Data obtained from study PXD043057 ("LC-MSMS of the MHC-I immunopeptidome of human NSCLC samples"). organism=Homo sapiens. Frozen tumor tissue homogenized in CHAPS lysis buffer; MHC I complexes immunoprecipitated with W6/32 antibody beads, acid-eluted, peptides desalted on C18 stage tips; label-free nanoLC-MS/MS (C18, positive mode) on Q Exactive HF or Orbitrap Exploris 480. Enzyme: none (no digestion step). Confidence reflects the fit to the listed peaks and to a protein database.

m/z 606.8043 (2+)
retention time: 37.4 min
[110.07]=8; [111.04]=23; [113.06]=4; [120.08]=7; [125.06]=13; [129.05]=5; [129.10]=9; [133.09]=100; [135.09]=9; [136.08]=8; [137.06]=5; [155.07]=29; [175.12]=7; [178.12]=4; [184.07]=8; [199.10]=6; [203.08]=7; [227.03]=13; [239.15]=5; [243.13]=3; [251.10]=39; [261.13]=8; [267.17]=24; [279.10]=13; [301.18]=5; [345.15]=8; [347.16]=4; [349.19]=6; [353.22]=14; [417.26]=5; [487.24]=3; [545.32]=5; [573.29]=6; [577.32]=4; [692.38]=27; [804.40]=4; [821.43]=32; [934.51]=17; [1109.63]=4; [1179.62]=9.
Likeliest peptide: DYLEFQKNR
Match confidence: 99%
Modified residues: none
Molecular formula: C54H81N15O17
Calculated monoisotopic mass: 1211.5935 Da
Cleavages seen: 6 of 8
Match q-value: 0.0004
Source protein: Disintegrin and metalloproteinase domain-containing protein 19 (ADAM19, Q9H013)
Protein's organism: Homo sapiens
Neutral mass: 1211.594 Da
Peak labels:
imm(F): 120.08
imm(Y): 136.08
y1: 175.12
a2: 251.10
b2: 279.10
y3: 417.26
y4: 545.32
y5: 692.38
y6-NH3: 804.40
y6: 821.43
y7: 934.51